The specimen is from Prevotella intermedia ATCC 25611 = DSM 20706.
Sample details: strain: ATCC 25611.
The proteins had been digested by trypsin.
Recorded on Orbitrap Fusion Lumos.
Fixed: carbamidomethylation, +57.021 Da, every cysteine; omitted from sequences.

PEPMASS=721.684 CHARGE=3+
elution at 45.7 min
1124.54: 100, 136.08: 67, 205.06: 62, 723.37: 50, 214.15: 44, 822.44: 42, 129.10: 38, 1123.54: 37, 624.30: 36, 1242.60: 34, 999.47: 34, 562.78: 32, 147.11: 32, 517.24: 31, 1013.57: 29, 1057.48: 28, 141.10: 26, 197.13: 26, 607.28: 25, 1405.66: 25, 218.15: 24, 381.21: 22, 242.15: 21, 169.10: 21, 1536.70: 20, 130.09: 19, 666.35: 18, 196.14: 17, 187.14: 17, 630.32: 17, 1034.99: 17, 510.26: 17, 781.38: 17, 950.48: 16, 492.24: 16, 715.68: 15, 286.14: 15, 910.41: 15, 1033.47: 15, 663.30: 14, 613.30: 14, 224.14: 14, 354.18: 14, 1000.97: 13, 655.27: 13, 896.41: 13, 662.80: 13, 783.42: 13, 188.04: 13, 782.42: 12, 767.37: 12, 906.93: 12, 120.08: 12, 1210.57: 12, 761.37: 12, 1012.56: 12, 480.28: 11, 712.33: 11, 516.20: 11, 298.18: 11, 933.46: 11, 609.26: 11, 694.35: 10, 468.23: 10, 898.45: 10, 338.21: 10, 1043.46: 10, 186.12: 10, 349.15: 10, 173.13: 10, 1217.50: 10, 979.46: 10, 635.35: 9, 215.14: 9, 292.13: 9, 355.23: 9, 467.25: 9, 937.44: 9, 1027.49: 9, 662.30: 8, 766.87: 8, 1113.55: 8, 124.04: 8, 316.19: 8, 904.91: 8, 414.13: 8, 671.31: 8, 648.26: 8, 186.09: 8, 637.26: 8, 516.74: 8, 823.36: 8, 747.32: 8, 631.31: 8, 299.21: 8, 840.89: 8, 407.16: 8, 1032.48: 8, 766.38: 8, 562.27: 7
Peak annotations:
m/z 147.11: y(1)
m/z 218.15: y(2)
m/z 381.21: y(3)
m/z 510.26: y(4)
m/z 624.30: y(5)
m/z 723.37: y(6)
m/z 822.44: y(7)
m/z 1113.55: y(9)
m/z 904.91: y(15)^2+
m/z 242.15: b(2)
m/z 355.23: b(3)
m/z 655.27: b(5)
m/z 823.36: b(7)
m/z 129.10: y(1)-H2O
m/z 130.09: y(1)-NH3
m/z 492.24: y(4)-H2O
m/z 607.28: y(5)-NH3
m/z 933.46: y(8)-NH3
m/z 1210.57: y(10)-NH3
m/z 224.14: b(2)-H2O
m/z 338.21: b(3)-NH3
m/z 637.26: b(5)-H2O
m/z 1032.48: b(9)-H2O
m/z 1033.47: b(9)-NH3
m/z 214.15: a(2)
m/z 715.68: precursor-H2O^3+
m/z 407.16: NEY internal
m/z 414.13: IE[Cation:Al]M[Oxidation] internal
m/z 136.08: immonium Y
Top hit: QLIEM[Oxidation]PALNYQVVNEYAK, carrying an aluminium ion in place of three protons (+23.958 Da) at an undetermined site 90%
Neutral mass: 2162.030 Da